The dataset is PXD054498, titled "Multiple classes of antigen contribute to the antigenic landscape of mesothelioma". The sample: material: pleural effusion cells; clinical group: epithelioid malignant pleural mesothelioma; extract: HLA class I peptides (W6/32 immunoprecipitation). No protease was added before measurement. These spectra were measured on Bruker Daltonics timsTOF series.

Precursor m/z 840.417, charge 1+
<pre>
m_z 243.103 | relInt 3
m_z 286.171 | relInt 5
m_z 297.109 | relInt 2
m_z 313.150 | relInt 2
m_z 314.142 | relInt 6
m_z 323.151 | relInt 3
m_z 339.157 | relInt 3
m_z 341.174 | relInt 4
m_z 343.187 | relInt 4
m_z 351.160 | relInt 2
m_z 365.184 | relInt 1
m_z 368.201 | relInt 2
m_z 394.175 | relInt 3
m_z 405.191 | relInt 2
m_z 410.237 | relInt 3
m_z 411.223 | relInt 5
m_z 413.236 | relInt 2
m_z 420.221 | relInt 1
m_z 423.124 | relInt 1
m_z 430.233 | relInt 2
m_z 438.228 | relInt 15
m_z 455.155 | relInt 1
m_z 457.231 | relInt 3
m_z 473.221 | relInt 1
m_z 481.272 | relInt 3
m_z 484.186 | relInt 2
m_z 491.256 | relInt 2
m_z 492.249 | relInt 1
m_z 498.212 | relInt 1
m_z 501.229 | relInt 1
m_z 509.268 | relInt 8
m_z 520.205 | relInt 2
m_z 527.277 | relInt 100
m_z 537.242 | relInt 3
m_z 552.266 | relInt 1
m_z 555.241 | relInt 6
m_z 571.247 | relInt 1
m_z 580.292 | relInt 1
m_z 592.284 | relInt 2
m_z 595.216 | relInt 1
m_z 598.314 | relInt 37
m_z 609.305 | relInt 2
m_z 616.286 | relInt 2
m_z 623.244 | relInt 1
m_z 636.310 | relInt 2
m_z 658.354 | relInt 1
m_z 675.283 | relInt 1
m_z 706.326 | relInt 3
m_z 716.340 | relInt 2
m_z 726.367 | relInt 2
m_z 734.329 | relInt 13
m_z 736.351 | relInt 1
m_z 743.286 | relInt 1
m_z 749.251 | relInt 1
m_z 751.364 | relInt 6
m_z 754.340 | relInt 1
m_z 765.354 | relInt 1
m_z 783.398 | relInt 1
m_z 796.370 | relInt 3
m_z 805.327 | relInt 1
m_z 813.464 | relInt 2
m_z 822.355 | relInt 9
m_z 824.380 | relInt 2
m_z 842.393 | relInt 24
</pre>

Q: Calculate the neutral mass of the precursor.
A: The value is 839.410 Da, the product of (m/z − 1.00728) and 1.

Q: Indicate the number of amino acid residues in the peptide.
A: The peptide has 9 residues.

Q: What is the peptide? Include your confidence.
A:
1. NQAPSGPVA [very strong]

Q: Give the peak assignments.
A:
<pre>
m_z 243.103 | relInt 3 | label b2
m_z 286.171 | relInt 5 | label y3
m_z 297.109 | relInt 2 | label ?
m_z 313.150 | relInt 2 | label int. APSG
m_z 314.142 | relInt 6 | label b3
m_z 323.151 | relInt 3 | label ?
m_z 339.157 | relInt 3 | label int. PSGP
m_z 341.174 | relInt 4 | label int. SGPV
m_z 343.187 | relInt 4 | label y4
m_z 351.160 | relInt 2 | label ?
m_z 365.184 | relInt 1 | label ?
m_z 368.201 | relInt 2 | label ?
m_z 394.175 | relInt 3 | label b4-NH3
m_z 405.191 | relInt 2 | label ?
m_z 410.237 | relInt 3 | label ?
m_z 411.223 | relInt 5 | label ?
m_z 413.236 | relInt 2 | label ?
m_z 420.221 | relInt 1 | label ?
m_z 423.124 | relInt 1 | label ?
m_z 430.233 | relInt 2 | label y5
m_z 438.228 | relInt 15 | label int. PSGPV
m_z 455.155 | relInt 1 | label ?
m_z 457.231 | relInt 3 | label ?
m_z 473.221 | relInt 1 | label ?
m_z 481.272 | relInt 3 | label ?
m_z 484.186 | relInt 2 | label ?
m_z 491.256 | relInt 2 | label ?
m_z 492.249 | relInt 1 | label ?
m_z 498.212 | relInt 1 | label b5
m_z 501.229 | relInt 1 | label ?
m_z 509.268 | relInt 8 | label y6-H2O
m_z 520.205 | relInt 2 | label ?
m_z 527.277 | relInt 100 | label y6
m_z 537.242 | relInt 3 | label b6-H2O
m_z 552.266 | relInt 1 | label ?
m_z 555.241 | relInt 6 | label b6
m_z 571.247 | relInt 1 | label ?
m_z 580.292 | relInt 1 | label y7-H2O
m_z 592.284 | relInt 2 | label ?
m_z 595.216 | relInt 1 | label ?
m_z 598.314 | relInt 37 | label y7
m_z 609.305 | relInt 2 | label ?
m_z 616.286 | relInt 2 | label ?
m_z 623.244 | relInt 1 | label ?
m_z 636.310 | relInt 2 | label ?
m_z 658.354 | relInt 1 | label ?
m_z 675.283 | relInt 1 | label ?
m_z 706.326 | relInt 3 | label ?
m_z 716.340 | relInt 2 | label ?
m_z 726.367 | relInt 2 | label y8
m_z 734.329 | relInt 13 | label b8-NH3
m_z 736.351 | relInt 1 | label ?
m_z 743.286 | relInt 1 | label ?
m_z 749.251 | relInt 1 | label ?
m_z 751.364 | relInt 6 | label b8
m_z 754.340 | relInt 1 | label ?
m_z 765.354 | relInt 1 | label ?
m_z 783.398 | relInt 1 | label ?
m_z 796.370 | relInt 3 | label ?
m_z 805.327 | relInt 1 | label ?
m_z 813.464 | relInt 2 | label ?
m_z 822.355 | relInt 9 | label ?
m_z 824.380 | relInt 2 | label ?
m_z 842.393 | relInt 24 | label ?
</pre>

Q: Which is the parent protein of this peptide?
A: Clathrin interactor 1 (CLINT1, Q14677), residues 379 to 387.